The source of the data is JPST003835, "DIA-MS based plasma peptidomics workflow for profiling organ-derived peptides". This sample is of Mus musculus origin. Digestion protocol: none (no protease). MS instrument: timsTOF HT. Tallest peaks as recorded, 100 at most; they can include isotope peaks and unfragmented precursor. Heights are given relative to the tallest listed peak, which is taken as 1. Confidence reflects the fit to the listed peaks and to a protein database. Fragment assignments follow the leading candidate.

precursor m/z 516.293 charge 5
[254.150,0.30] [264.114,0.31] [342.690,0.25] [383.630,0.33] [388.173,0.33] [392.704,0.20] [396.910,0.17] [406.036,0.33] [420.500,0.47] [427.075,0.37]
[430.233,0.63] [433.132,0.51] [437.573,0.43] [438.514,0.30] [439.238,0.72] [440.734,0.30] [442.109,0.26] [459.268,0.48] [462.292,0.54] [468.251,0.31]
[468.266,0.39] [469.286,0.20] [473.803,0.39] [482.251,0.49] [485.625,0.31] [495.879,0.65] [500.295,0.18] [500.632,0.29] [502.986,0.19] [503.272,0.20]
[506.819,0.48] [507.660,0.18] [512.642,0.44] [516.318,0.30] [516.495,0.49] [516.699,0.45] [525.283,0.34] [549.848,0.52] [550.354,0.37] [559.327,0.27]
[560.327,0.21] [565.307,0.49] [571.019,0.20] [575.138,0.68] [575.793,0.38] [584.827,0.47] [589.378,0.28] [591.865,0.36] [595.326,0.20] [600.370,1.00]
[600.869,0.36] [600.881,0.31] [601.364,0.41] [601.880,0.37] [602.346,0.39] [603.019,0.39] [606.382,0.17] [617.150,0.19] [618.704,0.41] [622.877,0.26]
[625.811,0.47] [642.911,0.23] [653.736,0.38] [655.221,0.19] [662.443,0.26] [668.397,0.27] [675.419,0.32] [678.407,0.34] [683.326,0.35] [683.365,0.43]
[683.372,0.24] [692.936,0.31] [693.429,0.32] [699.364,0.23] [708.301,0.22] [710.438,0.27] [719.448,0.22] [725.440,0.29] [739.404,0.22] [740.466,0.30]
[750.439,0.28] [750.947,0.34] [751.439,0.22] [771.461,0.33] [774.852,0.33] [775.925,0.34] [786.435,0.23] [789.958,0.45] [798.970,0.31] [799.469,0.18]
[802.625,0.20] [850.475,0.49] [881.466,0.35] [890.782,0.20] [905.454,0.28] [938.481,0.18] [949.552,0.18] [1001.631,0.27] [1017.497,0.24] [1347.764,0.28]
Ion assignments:
440.734	b(8)^2+
462.292	y(12)^3+
482.251	b(9)-18^2+
500.632	y(13)^3+
549.848	y(9)^2+
550.354	y(9)^2+ isotope
591.865	y(10)-17^2+
600.370	y(10)^2+
600.869	y(10)^2+ isotope
625.811	b(12)^2+
692.936	y(12)^2+
750.439	y(13)^2+
750.947	y(13)^2+ isotope
789.958	y(14)-18^2+
798.970	y(14)^2+
799.469	y(14)^2+ isotope
Proposed peptide: SHSRTLTPTPDGKTMLRPVLRLT (90%)
Modifications: none
Molecular formula: C111H193N35O33S
Calculated mass: 2576.4221 Da
Bond coverage: 7 of 22
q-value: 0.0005
From protein: Rho guanine nucleotide exchange factor 1 (Arhgef1, Q61210)
Position in protein: 688-710
Neutral mass: 2576.429 Da